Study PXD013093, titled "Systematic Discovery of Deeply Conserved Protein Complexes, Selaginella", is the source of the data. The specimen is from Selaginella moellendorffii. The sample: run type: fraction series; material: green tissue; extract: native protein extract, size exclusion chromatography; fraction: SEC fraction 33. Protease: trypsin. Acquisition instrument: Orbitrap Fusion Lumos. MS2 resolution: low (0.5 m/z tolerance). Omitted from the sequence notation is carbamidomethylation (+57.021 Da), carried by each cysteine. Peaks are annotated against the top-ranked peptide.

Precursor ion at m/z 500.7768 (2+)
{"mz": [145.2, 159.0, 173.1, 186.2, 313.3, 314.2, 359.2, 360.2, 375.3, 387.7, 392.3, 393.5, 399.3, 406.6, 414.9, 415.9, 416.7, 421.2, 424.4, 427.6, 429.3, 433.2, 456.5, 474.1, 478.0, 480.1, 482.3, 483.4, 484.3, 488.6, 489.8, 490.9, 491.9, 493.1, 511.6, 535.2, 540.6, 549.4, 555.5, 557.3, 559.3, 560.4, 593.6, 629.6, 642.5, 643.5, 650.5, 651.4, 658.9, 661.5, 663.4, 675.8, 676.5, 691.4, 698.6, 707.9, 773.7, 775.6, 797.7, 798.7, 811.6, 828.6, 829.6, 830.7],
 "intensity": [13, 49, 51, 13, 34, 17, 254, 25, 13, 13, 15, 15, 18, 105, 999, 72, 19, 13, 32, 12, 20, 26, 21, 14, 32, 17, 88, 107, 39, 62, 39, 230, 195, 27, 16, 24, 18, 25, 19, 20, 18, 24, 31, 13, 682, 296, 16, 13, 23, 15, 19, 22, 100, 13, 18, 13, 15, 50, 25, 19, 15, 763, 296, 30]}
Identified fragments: 642.5 -> y6; 828.6 -> y7; 414.9 -> y7++; 173.1 -> b2; 359.2 -> b3; 797.7 -> b7; 159.0 -> W immonium; 360.2 -> b3 13C; 643.5 -> y6 13C; 829.6 -> y7 13C
Peptide call: TAWPELVGK - 95%
Chemical formula: C47H73N11O13
Calculated monoisotopic mass: 999.5389 Da
Error: +0.1 ppm
Order not fixed by the main ion series: T1-A2, P4-V7, G8-K9